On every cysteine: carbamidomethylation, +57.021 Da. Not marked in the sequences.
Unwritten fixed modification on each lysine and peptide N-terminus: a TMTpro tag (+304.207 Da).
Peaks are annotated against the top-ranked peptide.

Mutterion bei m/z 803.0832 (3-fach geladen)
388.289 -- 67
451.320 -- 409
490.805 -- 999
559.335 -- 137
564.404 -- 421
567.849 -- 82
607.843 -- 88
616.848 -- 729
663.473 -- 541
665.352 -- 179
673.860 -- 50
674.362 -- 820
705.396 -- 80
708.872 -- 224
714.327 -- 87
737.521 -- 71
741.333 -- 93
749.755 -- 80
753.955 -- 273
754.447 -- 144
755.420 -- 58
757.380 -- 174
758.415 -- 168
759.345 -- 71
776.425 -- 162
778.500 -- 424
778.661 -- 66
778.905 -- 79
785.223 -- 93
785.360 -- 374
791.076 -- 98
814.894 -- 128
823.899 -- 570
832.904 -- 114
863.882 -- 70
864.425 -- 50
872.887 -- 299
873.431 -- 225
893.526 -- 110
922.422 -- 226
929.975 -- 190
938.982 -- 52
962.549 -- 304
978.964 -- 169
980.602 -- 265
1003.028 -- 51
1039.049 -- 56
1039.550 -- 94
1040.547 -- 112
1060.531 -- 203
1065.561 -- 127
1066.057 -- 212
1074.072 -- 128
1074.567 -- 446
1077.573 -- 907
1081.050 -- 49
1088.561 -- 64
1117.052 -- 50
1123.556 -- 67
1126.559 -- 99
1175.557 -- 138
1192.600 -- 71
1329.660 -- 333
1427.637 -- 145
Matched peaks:
| m/z | ion |
|---|---|
| 451.320 | y1 |
| 564.404 | y2 |
| 663.473 | y3 |
| 778.500 | y4 |
| 893.526 | y5 |
| 1060.531 | y6 |
| 1175.557 | y7 |
| 1427.637 | y9 |
| 714.327 | y9^2 |
| 737.521 | b1 |
| 980.602 | b3 |
| 490.805 | b3^2 |
| 559.335 | b4^2 |
| 616.848 | b5^2 |
| 674.362 | b6^2 |
| 872.887 | b9^2 |
| 922.422 | b10^2 |
| 978.964 | b11^2 |
| 962.549 | y6-98 |
| 1077.573 | y7-98 |
| 1192.600 | y8-98 |
| 1329.660 | y9-98 |
| 607.843 | b5-18^2 |
| 665.352 | b6-18^2 |
| 708.872 | b7-98^2 |
| 823.899 | b9-98^2 |
| 863.882 | b9-18^2 |
| 873.431 | b10-98^2 |
| 929.975 | b11-98^2 |
Proposed peptides:
1. KQDHDDS(ph)DDVLK (high)
Mods: phosphorylation on S7 | Formula: C81[13C]21H167N20[15N]6O37P | Theoretical neutral mass: 2406.2250 Da | Precursor mass error: +1.2 ppm | Matched intensity: 69% | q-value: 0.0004 | From protein: Pre-mRNA-processing ATP-dependent RNA helicase PRP5, putative (PF3D7_0508700, Q8I416) | Species: Plasmodium falciparum | Observed mass: 2406.228 Da | Order not shown by the fragments: Q2-D3

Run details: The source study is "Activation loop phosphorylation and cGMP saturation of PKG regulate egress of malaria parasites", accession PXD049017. Organism: Plasmodium falciparum 3D7. Sample conditions: strain: 3D7; material: schizonts; treatment: compound 2 for 2 h then washout for 15 min; extract: phosphopeptides (SMOAC TiO2 and Fe-NTA), high pH reversed-phase fraction; tmt mix: PKG-GFP control, pkg T695A and pkg T695E lines (rapamycin treated), 3 biological x 2 technical replicates; fraction: 4. The protease used was trypsin. Instrument and fragmentation method: Orbitrap Eclipse, CID.